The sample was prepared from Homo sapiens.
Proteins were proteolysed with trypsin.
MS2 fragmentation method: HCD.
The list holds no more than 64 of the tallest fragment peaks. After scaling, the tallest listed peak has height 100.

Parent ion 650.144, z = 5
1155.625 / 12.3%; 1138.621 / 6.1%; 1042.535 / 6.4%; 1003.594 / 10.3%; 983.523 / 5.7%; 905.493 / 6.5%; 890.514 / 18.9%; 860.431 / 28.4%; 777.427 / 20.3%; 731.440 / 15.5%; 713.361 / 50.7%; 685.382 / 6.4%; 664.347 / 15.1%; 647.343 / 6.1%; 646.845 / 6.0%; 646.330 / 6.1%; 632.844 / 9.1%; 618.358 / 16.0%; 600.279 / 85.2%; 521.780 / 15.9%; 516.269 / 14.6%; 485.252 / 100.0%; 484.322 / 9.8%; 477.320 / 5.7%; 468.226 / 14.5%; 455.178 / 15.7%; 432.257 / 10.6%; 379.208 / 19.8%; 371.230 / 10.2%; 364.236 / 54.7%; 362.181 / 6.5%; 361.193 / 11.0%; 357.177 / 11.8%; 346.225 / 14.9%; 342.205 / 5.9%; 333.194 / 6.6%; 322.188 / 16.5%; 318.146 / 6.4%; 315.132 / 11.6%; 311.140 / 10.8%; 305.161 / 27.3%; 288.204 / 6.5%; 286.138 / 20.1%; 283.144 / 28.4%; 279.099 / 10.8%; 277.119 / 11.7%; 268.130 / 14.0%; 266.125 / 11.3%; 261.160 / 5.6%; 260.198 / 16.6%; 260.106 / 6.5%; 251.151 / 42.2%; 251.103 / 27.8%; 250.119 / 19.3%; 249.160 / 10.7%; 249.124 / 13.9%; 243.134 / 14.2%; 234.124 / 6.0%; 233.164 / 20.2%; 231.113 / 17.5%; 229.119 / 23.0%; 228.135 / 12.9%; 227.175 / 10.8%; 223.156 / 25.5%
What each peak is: 322.188 -> y2 +FR; 485.252 -> y3 +Y; 600.279 -> y4 +D; 713.361 -> y5 +L; 860.431 -> y6 +F; 227.175 -> b2 +LL; 364.236 -> b3 +H; 477.320 -> b4 +L; 777.427 -> b7 +EGN; 890.514 -> b8 +L; 1003.594 -> b9 +L; 305.161 -> y2-NH3; 468.226 -> y3-NH3; 346.225 -> b3-H2O; 223.156 -> internal-LH-CO; 228.135 -> internal-NL; 229.119 -> internal-LD; 231.113 -> internal-TF-H2O; 233.164 -> internal-FL-CO; 243.134 -> internal-LE; 249.124 -> internal-TF; 251.103 -> internal-DY-CO; 251.151 -> internal-LH; 261.160 -> internal-FL; 266.125 -> internal-HQ; 268.130 -> internal-PST-H2O; 279.099 -> internal-DY; 283.144 -> internal-YF-CO; 286.138 -> internal-PST; 311.140 -> internal-YF; 379.208 -> internal-LHQ; 516.269 -> internal-HQLH
Ranking:
1) LLHLEGNLLHQLHPSTFSTFTFLDYFR	90%
Modified residues: none; Molecular formula: C154H224N38O40; Calculated mass: 3245.6662 Da